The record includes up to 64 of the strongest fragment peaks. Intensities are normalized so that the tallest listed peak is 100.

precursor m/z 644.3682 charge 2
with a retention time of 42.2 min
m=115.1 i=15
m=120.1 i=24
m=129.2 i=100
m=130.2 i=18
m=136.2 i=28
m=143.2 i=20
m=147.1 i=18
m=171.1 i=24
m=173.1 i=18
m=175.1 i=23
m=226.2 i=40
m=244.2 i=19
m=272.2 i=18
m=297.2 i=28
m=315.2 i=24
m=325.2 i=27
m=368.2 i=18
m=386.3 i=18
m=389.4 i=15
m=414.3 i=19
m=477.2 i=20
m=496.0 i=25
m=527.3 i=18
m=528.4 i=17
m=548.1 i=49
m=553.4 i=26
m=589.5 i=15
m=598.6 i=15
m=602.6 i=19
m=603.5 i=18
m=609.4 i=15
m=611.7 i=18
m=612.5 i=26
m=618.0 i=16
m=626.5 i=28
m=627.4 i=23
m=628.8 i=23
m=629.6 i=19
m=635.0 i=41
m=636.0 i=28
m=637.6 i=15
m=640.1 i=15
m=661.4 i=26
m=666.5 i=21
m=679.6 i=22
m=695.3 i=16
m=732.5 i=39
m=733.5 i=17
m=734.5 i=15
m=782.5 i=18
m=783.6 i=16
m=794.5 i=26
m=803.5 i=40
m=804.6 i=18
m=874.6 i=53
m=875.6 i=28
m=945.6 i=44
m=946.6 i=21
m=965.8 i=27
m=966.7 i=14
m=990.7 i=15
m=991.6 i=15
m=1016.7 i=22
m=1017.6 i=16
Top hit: VATAAAAALASAATK - almost certain, 99%
Elemental formula: C55H98N16O19; Monoisotopic mass: 1286.7194 Da; Precursor error: +1.9 ppm; Bond coverage: 9 of 14; Taxon: Homo sapiens; Termini: one end was not made by the enzyme; Residues whose order the peaks leave open: V1-A2, L9-A10, S11-T14
Ion assignments: y1-H2O = 129.2, a2 = 143.2, y1 = 147.1, b2 = 171.1, a3 = 244.2, b3 = 272.2, a4 = 315.2, b4-H2O = 325.2, a5 = 386.3, b5 = 414.3, y5 = 477.2, b8-H2O = 609.4, precursor-H2O^2+ = 635.0, y7 = 661.4, y8 = 732.5, y8 13C = 733.5, y9 = 803.5, y9 13C = 804.6, y10 = 874.6, y10 13C = 875.6, y11 = 945.6, y11 13C = 946.6, y12 = 1016.7, y12 13C = 1017.6

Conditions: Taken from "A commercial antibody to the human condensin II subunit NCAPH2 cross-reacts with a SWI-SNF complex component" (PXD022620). The biological material was derived from Homo sapiens. Protease used: trypsin. Fragmentation used: HCD. MS2 resolution: low (0.5 m/z tolerance).